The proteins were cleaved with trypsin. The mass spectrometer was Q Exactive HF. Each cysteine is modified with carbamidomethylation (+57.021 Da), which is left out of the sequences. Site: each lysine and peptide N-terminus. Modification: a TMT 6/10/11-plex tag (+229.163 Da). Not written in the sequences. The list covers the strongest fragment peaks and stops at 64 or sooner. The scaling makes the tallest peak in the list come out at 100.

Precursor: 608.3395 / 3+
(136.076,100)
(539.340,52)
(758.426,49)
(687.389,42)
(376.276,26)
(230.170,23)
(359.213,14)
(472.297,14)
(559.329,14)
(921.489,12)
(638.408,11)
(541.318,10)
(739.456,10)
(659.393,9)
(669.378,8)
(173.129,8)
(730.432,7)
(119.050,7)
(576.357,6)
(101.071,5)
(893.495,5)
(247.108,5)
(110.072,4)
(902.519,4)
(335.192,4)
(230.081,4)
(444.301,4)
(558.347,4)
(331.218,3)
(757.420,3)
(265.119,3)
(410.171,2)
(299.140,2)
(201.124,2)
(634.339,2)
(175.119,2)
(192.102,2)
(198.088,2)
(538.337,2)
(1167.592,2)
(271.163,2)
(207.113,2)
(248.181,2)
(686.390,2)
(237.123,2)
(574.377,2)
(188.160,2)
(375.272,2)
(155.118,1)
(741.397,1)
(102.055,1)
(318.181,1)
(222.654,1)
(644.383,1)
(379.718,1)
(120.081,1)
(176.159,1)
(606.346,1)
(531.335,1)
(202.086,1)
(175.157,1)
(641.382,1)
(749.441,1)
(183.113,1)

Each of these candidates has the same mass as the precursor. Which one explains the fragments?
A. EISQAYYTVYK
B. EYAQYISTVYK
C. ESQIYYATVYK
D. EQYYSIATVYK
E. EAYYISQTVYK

A fits best. Totals of matched b and y ions: 11 for A, 5 for B, 6 for C, 5 for D and 5 for E.

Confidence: 99%
Explained peaks: 376.28 -> y1, 539.34 -> y2, 638.41 -> y3, 739.46 -> y4, 902.52 -> y5, 359.21 -> b1, 472.30 -> b2, 559.33 -> b3, 687.39 -> b4, 758.43 -> b5, 921.49 -> b6, 541.32 -> b3-18, 669.38 -> b4-18, 741.40 -> b5-17, 1167.59 -> b8-18, 331.22 -> a1, 444.30 -> a2, 531.34 -> a3, 659.39 -> a4, 730.43 -> a5, 893.50 -> a6, 173.13 -> int IS-28, 183.11 -> int IS-18, 201.12 -> int IS, 237.12 -> int YT-28, 247.11 -> int YT-18, 265.12 -> int YT, 101.07 -> Q immonium, 102.06 -> E immonium, 136.08 -> Y immonium, 230.17 -> whole tag